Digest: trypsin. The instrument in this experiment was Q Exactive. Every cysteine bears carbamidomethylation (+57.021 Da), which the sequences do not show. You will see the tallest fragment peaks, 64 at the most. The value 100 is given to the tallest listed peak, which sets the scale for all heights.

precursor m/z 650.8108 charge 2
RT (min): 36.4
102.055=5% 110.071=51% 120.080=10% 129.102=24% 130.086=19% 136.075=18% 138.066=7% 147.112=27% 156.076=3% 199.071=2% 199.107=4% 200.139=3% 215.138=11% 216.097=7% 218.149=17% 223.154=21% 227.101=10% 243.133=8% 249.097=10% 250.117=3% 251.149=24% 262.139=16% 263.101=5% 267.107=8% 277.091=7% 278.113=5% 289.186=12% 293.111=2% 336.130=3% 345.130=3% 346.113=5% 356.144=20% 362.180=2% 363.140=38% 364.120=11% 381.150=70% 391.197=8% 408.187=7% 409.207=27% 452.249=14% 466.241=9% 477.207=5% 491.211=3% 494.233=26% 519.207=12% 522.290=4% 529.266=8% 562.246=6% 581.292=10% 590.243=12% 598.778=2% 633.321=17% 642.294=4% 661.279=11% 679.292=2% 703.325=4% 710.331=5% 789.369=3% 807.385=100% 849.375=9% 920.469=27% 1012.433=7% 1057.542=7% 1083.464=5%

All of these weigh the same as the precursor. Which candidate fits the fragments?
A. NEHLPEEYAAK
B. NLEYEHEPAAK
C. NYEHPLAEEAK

A, sequence NEHLPEEYAAK. Matched b and y fragment ions: 14 for A, 6 for B and 4 for C.

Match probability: 99%
Interpreted peaks: 102.055 imm. E; 110.071 imm. H; 129.102 y1-18; 130.086 y1-17; 136.075 imm. Y; 147.112 y1; 199.107 PE-28 internal; 200.139 y2-18; 216.097 a2; 218.149 y2; 223.154 HL-28 internal; 227.101 PE internal; 249.097 EH-18 internal; 251.149 HL internal; 267.107 EH internal; 289.186 y3; 293.111 EY internal; 356.144 PEE internal; 363.140 b3-18; 364.120 b3-17; 381.150 b3; 452.249 y4; 466.241 a4; 477.207 b4-17; 494.233 b4; 519.207 PEEY internal; 529.266 y9^2; 581.292 y5; 590.243 PEEYA internal; 642.294 p-17^2; 661.279 PEEYAA internal; 710.331 y6; 789.369 y7-18; 807.385 y7; 849.375 b7; 920.469 y8; 1012.433 b8; 1083.464 b9